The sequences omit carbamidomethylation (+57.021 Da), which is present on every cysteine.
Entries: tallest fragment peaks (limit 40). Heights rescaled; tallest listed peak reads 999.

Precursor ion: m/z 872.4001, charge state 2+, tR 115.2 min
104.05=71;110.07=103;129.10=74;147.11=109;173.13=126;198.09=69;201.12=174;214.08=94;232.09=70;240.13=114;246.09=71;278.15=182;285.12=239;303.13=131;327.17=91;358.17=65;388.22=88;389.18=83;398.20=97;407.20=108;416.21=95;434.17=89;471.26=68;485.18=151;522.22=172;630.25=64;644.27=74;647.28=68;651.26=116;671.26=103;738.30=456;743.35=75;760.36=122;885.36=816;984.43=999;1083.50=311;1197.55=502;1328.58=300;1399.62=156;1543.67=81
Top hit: LSGSAMNVVFSEDEMK
Estimated probability: 99%
Mods: none | Share of listed intensity explained: 84% | Cleavages seen: 13 of 15 | From protein: Carbamoyl-phosphate synthase [ammonia], mitochondrial (CPS1, P31327) | Taxon: Homo sapiens
Assigned peaks: {"147.11": "y1", "278.15": "y2", "407.20": "y3", "522.22": "y4", "651.26": "y5", "738.30": "y6", "885.36": "y7", "984.43": "y8", "1083.50": "y9", "1197.55": "y10", "1328.58": "y11", "1399.62": "y12", "1543.67": "y14", "201.12": "b2", "416.21": "b5", "760.36": "b8", "129.10": "y1-H2O", "389.18": "y3-H2O", "240.13": "b3-H2O", "327.17": "b4-H2O", "398.20": "b5-H2O", "644.27": "b7-NH3", "173.13": "a2", "388.22": "a5", "214.08": "internal SGS-H2O", "232.09": "internal SGS", "246.09": "internal MN", "303.13": "internal SGSA", "104.05": "M immonium"}

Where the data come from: Source organism: Homo sapiens. Sample conditions: method: Q Exactive, LC-MS/MS. The peptide ions were fragmented by HCD.